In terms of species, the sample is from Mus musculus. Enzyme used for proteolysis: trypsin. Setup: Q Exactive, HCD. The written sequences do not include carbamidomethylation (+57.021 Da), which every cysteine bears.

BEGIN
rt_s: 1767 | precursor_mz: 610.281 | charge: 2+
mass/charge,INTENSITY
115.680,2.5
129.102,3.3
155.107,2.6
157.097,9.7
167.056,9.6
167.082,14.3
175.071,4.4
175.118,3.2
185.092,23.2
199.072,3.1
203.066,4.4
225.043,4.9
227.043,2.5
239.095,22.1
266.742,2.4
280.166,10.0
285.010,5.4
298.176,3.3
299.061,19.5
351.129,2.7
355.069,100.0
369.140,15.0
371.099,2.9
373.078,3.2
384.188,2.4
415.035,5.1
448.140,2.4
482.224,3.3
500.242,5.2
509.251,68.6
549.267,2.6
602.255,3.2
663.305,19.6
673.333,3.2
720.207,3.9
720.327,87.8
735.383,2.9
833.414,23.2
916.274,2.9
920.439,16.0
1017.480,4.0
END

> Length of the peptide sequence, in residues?
Its length is 13 residues.

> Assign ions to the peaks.
157.097 internal PS-CO | 167.082 internal PS-H2O | 175.071 a2 | 175.118 y1 | 185.092 internal PS | 203.066 b2 | 280.166 internal PSI-H2O | 298.176 internal PSI | 369.140 b4-H2O | 482.224 b5-H2O | 500.242 b5 | 509.251 y11²⁺ | 549.267 y5 | 663.305 y7 | 720.327 y8 | 833.414 y9 | 920.439 y10 | 1017.480 y11

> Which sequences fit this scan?
SDPSIGGGESTGR, probability 0.99

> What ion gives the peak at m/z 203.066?
mz=203.066; ion=b2; description=the first 2 residues (SD), charge 1+

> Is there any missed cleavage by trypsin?
Missed sites: 0.

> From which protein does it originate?
Protein HEG homolog 1 (Heg1, E9Q7X6), residues 419 to 431.